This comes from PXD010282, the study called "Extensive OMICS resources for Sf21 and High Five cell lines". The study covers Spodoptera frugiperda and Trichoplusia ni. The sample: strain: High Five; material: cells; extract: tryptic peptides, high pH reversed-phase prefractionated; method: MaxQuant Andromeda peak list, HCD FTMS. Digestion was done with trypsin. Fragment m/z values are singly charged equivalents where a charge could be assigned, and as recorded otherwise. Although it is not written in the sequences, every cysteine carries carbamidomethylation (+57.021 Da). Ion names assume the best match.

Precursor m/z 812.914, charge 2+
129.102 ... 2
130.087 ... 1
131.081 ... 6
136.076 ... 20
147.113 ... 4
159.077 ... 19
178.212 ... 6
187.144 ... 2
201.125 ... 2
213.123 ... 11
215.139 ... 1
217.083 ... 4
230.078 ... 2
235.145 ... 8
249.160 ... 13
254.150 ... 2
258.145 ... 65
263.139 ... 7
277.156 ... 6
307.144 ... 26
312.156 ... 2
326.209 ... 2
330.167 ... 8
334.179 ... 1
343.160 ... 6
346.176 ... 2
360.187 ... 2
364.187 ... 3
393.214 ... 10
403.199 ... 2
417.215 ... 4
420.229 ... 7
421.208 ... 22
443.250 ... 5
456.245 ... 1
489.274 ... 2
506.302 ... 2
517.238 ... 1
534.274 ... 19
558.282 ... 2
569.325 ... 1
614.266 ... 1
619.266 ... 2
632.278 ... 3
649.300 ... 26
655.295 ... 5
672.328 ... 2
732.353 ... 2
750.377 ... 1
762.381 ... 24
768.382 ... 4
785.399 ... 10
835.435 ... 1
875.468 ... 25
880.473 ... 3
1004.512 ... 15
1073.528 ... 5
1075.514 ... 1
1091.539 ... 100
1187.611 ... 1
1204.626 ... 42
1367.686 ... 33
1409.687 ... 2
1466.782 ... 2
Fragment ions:
y1	147.113
y2	307.144
y3	420.229
y4	534.274
y5	649.300
y6	762.381
y7	875.468
y8	1004.512
y9	1091.539
y10	1204.626
y11	1367.686
b2	159.077
b3	258.145
b4	421.208
b7	750.377
y1-18	129.102
y1-17	130.087
y4-17	517.238
y5-17	632.278
y9-18	1073.528
b4-18	403.199
b7-18	732.353
b11-18	1187.611
a2	131.081
a4	393.214
IS internal	201.125
SE internal	217.083
DN internal	230.078
VY-28 internal	235.145
YI-28 internal	249.160
VY internal	263.139
YI internal	277.156
ISE-18 internal	312.156
ISE internal	330.167
AVY internal	334.179
IDN internal	343.160
YIS-18 internal	346.176
YIS internal	364.187
ISEL internal	443.250
LIDN internal	456.245
immonium Y	136.076
Top candidate: SAVYISELIDNICK (99%)
Modified residues: only the fixed ones
Share of listed intensity explained: 89%
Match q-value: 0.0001
Precursor neutral mass: 1623.813 Da
Stretches of unproven order: S1-A2